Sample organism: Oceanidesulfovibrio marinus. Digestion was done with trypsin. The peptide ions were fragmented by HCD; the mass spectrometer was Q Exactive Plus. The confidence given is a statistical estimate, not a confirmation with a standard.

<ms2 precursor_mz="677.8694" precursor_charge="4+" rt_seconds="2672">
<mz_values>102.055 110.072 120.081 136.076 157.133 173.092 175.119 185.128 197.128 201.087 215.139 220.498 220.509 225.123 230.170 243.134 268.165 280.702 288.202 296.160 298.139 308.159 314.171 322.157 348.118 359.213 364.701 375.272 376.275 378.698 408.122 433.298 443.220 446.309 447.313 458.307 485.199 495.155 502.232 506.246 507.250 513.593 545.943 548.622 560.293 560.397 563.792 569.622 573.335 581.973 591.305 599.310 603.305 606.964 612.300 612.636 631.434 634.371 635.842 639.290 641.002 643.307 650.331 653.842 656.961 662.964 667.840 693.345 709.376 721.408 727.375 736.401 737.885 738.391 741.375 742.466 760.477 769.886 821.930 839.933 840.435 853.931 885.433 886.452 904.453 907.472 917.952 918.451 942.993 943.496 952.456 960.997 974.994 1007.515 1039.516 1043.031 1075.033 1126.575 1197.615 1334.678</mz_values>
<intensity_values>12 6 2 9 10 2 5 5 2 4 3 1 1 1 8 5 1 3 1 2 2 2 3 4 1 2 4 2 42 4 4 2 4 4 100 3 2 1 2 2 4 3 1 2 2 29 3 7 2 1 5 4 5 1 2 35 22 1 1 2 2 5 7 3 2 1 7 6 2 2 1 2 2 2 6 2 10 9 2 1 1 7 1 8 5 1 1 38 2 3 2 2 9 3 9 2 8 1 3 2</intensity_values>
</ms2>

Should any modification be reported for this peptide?
Yes, it is modified: a TMT 6/10/11-plex tag on the N-terminus, oxidation on M2 and a TMT 6/10/11-plex tag on K20.

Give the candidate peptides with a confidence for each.
[TMT6plex]-EM[Oxidation]HIEQLAHFGPAEIEAIAK[TMT6plex]
Match confidence: confident

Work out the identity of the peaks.
376.275,y1 +K[TMT6plex]
447.313,y2 +A
560.397,y3 +I
280.702,y3^2
631.434,y4 +A
760.477,y5 +E
359.213,b1 +[TMT6plex]-E
506.246,b2 +M[Oxidation]
643.307,b3 +H
322.157,b3^2
378.698,b4^2 +I
885.433,b5 +E
443.220,b5^2
507.250,b6^2 +Q
1126.575,b7 +L
563.792,b7^2
1197.615,b8 +A
599.310,b8^2
1334.678,b9 +H
667.840,b9^2
741.375,b10^2 +F
769.886,b11^2 +G
513.593,b11^3
545.943,b12^3 +P
853.931,b13^2 +A
569.622,b13^3
918.451,b14^2 +E
612.636,b14^3
974.994,b15^2 +I
650.331,b15^3
1039.516,b16^2 +E
693.345,b16^3
1075.033,b17^2 +A
742.466,y5-H2O
157.133,int LA-CO
173.092,int AE-CO
185.128,int LA
201.087,int AE
215.139,int IE-CO
225.123,int IE-H2O
243.134,int IE
296.160,int AEI-H2O
298.139,int PAE
314.171,int AEI
102.055,imm(E)
110.072,imm(H)
120.081,imm(F)
230.170,cleaved tag

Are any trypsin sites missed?
None present.

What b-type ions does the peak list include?
b1, b2, b3, b4, b5, b6, b7, b8, b9, b10, b11, b12, b13, b14, b15, b16 and b17.